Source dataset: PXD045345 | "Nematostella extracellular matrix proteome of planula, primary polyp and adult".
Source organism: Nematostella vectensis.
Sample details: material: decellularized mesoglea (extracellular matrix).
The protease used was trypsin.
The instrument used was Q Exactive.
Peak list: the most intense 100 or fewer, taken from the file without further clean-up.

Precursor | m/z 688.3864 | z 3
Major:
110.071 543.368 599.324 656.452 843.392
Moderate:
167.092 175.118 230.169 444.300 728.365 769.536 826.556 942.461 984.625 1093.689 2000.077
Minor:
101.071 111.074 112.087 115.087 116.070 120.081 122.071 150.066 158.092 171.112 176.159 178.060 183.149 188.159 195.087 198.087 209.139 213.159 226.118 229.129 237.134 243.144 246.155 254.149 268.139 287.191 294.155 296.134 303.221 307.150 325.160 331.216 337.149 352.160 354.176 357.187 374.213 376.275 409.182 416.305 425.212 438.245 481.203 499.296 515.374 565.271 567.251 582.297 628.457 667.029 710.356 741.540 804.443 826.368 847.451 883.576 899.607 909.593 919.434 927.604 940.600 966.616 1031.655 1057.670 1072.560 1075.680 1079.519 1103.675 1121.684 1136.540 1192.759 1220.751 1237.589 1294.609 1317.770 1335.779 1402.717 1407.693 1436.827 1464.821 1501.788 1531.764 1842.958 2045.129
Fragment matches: 175.118: y1 +R | 246.155: y2 +A | 374.213: y3 +Q | 599.324: y5 +PQ | 728.365: y6 +E | 843.392: y7 +D | 942.461: y8 +V | 1079.519: y9 +H | 1136.540: y10 +G | 1237.589: y11 +T | 1294.609: y12 +G | 1407.693: y13 +I | 331.216: b1 +[TMT6plex]-T | 444.300: b2 +L | 543.368: b3 +V | 656.452: b4 +I | 769.536: b5 +I | 826.556: b6 +G | 927.604: b7 +T | 984.625: b8 +G | 1121.684: b9 +H | 1220.751: b10 +V | 1335.779: b11 +D | 1464.821: b12 +E | 158.092: y1-NH3 | 229.129: y2-NH3 | 357.187: y3-NH3 | 582.297: y5-NH3 | 710.356: y6-H2O | 826.368: y7-NH3 | 909.593: b7-H2O | 966.616: b8-H2O | 1103.675: b9-H2O | 1317.770: b11-H2O | 303.221: a1 | 416.305: a2 | 515.374: a3 | 628.457: a4 | 741.540: a5 | 899.607: a7 | 1093.689: a9 | 1192.759: a10 | 1436.827: a12 | 167.092: internal-GH-CO | 171.112: internal-IG | 195.087: internal-GH | 209.139: internal-HV-CO | 213.159: internal-LV | 226.118: internal-PQ | 237.134: internal-HV | 294.155: internal-GHV | 296.134: internal-TGH | 352.160: internal-HVD | 354.176: internal-PQQ | 409.182: internal-GHVD | 425.212: internal-PQQA | 481.203: internal-HVDE | 101.071: imm Q | 110.071: imm H | 112.087: imm R-NH3 | 230.169: tag ion | 111.074: imm H M+1
Interpretation: [TMT6plex]-TLVIIGTGHVDEPQQAR
Match confidence: 99%
Other contenders: none
Formula: C87[13C]4H152N25[15N]O28
Monoisotopic mass: 2062.1374 Da
Error: -0.0 ppm
Intensity explained: 88%
Cleavages seen: 15 of 16
From protein: Uncharacterized protein (NEMVEDRAFT_v1g207295, A7S5X4)
Measured neutral mass: 2062.137 Da
Residues whose order the peaks leave open: P13-Q14